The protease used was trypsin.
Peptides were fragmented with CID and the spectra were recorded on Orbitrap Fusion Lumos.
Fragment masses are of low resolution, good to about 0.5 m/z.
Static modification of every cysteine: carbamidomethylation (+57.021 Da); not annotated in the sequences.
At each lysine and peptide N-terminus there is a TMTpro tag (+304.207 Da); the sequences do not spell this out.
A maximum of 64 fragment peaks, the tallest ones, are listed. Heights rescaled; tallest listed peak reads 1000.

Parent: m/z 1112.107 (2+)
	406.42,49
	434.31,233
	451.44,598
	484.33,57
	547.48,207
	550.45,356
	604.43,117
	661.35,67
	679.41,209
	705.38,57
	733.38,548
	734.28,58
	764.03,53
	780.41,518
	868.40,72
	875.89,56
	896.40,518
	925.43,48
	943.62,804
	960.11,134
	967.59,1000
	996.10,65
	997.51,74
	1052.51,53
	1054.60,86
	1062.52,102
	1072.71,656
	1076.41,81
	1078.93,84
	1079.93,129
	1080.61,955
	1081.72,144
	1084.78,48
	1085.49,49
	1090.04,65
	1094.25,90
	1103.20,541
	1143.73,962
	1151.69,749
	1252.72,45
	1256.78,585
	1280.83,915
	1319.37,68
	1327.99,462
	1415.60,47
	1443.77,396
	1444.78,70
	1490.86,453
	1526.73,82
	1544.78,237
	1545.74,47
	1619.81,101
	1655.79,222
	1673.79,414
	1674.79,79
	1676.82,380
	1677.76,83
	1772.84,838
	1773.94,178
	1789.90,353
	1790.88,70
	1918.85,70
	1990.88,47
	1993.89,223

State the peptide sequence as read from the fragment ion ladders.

Since the precursor at m/z 1112.107 has charge 2+, its neutral mass is 2222.199 Da.

y ions read from the C-terminal end; the starting point is water plus a proton (19.018):
y1 451.44: +432.42 = K(+304.21)
y2 550.45: +99.01 = V
y3 679.41: +128.96 = E
y4 780.41: +101.00 = T
y5 943.62: +163.21 = Y
y6 1072.71: +129.09 = E
y7 1143.73: +71.02 = A
y8 1256.78: +113.05 = L/I
y9 1327.99: +71.21 = A
y10 1490.86: +162.87 = Y
y11 1619.81: +128.95 = E
y12 1676.82: +57.01 = G
y13 1789.90: +113.08 = L/I
From the end of the y ladder to the whole peptide (MH+): 433.31 = E with the terminal +304.21

Beginning at a proton (1.007), read the b ions from the N-terminus:
b1 434.31: +433.30 = E with the terminal +304.21
b2 547.48: +113.17 = L/I
b3 604.43: +56.95 = G
b4 733.38: +128.95 = E
b5 896.40: +163.02 = Y
b6 967.59: +71.19 = A
b7 1080.61: +113.02 = L/I
b8 1151.69: +71.08 = A
b9 1280.83: +129.14 = E
b10 1443.77: +162.94 = Y
b11 1544.78: +101.01 = T
b12 1673.79: +129.01 = E
b13 1772.84: +99.05 = V
From the last b ion up to MH+ less water: 432.36 = K(+304.21)

The match is the peptide ELGEYALAEYTEVK. Its calculated mass is 2222.197 Da. Telling L from I takes more than these masses.

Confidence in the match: almost certain
Peak assignments: 451.44 (y1), 550.45 (y2), 679.41 (y3), 780.41 (y4), 943.62 (y5), 1072.71 (y6), 1143.73 (y7), 1256.78 (y8), 1327.99 (y9), 1490.86 (y10), 1619.81 (y11), 1676.82 (y12), 1789.90 (y13), 434.31 (b1), 547.48 (b2), 604.43 (b3), 733.38 (b4), 896.40 (b5), 967.59 (b6), 1080.61 (b7), 1151.69 (b8), 1280.83 (b9), 1443.77 (b10), 1544.78 (b11), 1673.79 (b12), 1772.84 (b13), 661.35 (y3-H2O), 925.43 (y5-H2O), 1054.60 (y6-H2O), 1062.52 (b7-H2O), 1526.73 (b11-H2O), 1655.79 (b12-H2O), 406.42 (a1), 705.38 (a4), 868.40 (a5), 1052.51 (a7), 1252.72 (a9), 1103.20 (parent-H2O²⁺), 734.28 (b4 13C), 1081.72 (b7 13C), 1444.78 (b10 13C), 1545.74 (b11 13C), 1674.79 (b12 13C), 1677.76 (y12 13C), 1773.94 (b13 13C), 1790.88 (y13 13C)